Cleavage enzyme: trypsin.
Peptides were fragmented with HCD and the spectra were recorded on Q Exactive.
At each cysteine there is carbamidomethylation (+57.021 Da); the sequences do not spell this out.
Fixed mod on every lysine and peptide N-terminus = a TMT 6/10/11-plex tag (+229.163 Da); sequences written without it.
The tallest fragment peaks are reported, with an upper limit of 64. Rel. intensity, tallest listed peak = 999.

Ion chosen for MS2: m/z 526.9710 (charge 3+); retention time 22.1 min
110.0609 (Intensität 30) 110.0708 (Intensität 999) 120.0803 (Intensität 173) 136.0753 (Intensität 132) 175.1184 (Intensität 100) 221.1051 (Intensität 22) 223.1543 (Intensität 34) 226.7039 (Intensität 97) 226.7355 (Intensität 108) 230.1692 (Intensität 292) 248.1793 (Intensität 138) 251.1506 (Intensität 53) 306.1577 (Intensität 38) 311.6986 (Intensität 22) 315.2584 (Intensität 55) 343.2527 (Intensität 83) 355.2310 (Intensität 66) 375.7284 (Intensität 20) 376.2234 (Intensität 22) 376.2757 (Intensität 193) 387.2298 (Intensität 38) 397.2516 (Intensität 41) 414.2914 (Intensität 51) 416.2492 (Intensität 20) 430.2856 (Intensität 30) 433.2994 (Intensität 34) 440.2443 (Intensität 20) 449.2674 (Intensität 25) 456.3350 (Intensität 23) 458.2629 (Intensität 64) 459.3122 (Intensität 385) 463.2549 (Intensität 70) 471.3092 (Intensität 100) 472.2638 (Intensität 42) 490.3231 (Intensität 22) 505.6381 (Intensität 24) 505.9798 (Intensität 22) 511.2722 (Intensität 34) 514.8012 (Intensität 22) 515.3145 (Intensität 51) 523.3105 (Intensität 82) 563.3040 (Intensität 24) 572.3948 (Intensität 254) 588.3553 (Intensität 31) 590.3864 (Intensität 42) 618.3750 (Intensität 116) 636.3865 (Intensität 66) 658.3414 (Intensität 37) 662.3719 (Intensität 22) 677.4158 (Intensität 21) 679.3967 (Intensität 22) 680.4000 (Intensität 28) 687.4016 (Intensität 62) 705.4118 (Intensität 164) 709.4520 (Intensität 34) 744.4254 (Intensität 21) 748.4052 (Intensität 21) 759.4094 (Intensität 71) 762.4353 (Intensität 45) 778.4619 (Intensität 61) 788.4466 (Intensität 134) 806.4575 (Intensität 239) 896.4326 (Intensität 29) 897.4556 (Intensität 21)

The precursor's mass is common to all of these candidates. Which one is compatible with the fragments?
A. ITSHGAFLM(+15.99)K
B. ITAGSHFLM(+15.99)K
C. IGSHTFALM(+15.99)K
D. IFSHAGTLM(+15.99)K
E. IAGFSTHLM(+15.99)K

Answer E: IAGFSTHLM(+15.99)K. b and y ions matched: 5 for A, 5 for B, 5 for C, 6 for D and 11 for E.

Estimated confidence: very high, 99%
Assignments:
| m/z | ion |
|---|---|
| 110.0708 | Imm-H |
| 120.0803 | Imm-F |
| 223.1543 | internal HL-28 |
| 230.1692 | whole tag |
| 251.1506 | internal HL |
| 315.2584 | a1 |
| 343.2527 | b1 |
| 355.2310 | y4-64^2 |
| 376.2757 | y1 |
| 387.2298 | y4^2 |
| 414.2914 | b2 |
| 459.3122 | y2-64 |
| 463.2549 | b7-18^2 |
| 471.3092 | b3 |
| 472.2638 | b7^2 |
| 505.6381 | p-64^3 |
| 505.9798 | p-64^3 iso1 |
| 523.3105 | y2 |
| 572.3948 | y3-64 |
| 590.3864 | a4 |
| 618.3750 | b4 |
| 636.3865 | y3 |
| 677.4158 | a5 |
| 687.4016 | b5-18 |
| 705.4118 | b5 |
| 709.4520 | y4-64 |
| 778.4619 | a6 |
| 788.4466 | b6-18 |
| 806.4575 | b6 |